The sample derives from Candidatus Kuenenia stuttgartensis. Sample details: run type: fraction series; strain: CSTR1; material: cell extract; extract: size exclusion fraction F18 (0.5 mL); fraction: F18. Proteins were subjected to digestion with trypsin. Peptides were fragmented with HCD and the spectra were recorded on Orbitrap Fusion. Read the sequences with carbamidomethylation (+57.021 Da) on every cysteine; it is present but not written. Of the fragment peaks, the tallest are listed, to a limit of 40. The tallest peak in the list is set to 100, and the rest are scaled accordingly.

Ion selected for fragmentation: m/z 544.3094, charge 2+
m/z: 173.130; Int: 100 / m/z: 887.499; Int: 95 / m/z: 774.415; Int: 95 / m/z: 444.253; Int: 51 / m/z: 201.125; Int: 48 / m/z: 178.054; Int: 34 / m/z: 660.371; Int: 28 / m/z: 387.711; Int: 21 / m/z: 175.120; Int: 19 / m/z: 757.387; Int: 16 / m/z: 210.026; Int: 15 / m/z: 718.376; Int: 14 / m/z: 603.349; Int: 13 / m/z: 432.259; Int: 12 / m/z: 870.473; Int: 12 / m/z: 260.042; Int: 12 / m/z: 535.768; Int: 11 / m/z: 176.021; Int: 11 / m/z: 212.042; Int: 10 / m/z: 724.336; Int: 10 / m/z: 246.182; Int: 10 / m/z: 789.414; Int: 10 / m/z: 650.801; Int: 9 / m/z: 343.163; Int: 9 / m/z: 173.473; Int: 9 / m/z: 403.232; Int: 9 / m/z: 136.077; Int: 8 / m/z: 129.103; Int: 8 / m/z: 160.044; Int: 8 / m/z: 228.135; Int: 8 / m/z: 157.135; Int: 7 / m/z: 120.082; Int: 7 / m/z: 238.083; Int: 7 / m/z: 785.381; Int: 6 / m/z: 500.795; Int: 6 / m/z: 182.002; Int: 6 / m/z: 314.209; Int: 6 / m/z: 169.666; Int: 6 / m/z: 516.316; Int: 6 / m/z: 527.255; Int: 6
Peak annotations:
* 175.120 = y1 +R
* 432.259 = y3 +KE
* 660.371 = y5 +DI
* 774.415 = y6 +N
* 387.711 = y6(2+)
* 887.499 = y7 +I
* 444.253 = y7(2+)
* 500.795 = y8(2+) +I
* 201.125 = b2 +SI
* 314.209 = b3 +I
* 757.387 = y6-NH3
* 870.473 = y7-NH3
* 173.130 = a2
* 228.135 = IN internal
* 343.163 = IND internal
Call: SIINDIKER - 99%
Modified residues: none
Molecular formula: C46H82N14O16
Calculated mass: 1086.6033 Da
Mass error: +0.8 ppm
Intensity explained: 68%
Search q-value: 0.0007
Protein's organism: Kuenenia stuttgartiensis
Measured neutral mass: 1086.604 Da
Residues the ladder does not order: D5-I6, K7-E8